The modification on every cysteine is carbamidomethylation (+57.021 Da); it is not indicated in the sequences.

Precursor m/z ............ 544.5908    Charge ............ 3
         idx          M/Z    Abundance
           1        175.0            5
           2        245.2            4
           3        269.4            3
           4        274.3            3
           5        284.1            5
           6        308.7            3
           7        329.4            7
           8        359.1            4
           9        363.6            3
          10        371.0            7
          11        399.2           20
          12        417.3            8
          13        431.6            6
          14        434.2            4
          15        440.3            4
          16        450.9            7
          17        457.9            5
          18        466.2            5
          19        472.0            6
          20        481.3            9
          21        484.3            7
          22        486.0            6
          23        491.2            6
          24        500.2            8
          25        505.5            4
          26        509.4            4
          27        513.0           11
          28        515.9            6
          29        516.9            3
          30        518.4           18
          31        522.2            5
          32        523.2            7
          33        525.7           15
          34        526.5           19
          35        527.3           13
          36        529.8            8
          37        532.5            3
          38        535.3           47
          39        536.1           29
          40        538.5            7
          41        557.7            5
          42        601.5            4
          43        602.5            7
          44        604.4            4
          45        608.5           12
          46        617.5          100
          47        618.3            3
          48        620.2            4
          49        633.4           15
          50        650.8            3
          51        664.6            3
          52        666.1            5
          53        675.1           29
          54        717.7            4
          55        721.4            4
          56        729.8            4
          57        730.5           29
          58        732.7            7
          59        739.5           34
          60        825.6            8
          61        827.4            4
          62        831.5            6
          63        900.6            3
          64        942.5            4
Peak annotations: y3+ +LER 417.3 | y4+ +T 518.4 | y5+ +D 633.4 | y7++ +M[Oxidation]V 440.3 | y10++ +PKE 617.5 | y11++ +D 675.1 | y12++ +Q[Deamidated] 739.5 | y13+++ +P 525.7 | b3+ +GPQ[Deamidated] 284.1 | b4+ +D 399.2 | b8+ 900.6 | y12-H2O++ 730.5 | b11++ or y10-H2O++ 608.5
Top hit: GPQ[Deamidated]DPKEM[Oxidation]VDTLER
Probability correct: 0.98
Modifications: deamidation on Q3 and oxidation on M8 | Chemical formula: C67H110N18O27S | Calculated monoisotopic mass: 1630.7509 Da | Mass error: -0.2 ppm | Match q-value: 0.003 | Protein match: ATP-dependent 6-phosphofructokinase (pfk, O15648) | Order not fixed by the main ion series: P5-E7, L12-R14

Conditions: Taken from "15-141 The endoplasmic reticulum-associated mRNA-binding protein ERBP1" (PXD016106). The sample was taken from Trypanosoma brucei. Tandem affinity purification of TAP-ERBP1 (IgG sepharose, TEV cleavage, calmodulin column, EGTA elution) from bloodstream-form T. brucei; co-purifying proteins analysed by LC-MS on an LTQ Orbitrap; label-free quantification. Conditions of this sample: material: bloodstream-form cells, affinity-purified protein complexes; extract: tandem affinity purification eluate. Digest: trypsin. The measurements used LTQ Orbitrap as the mass spectrometer and CID for fragmentation. Fragments were measured at unit resolution, so match them within 0.5 m/z.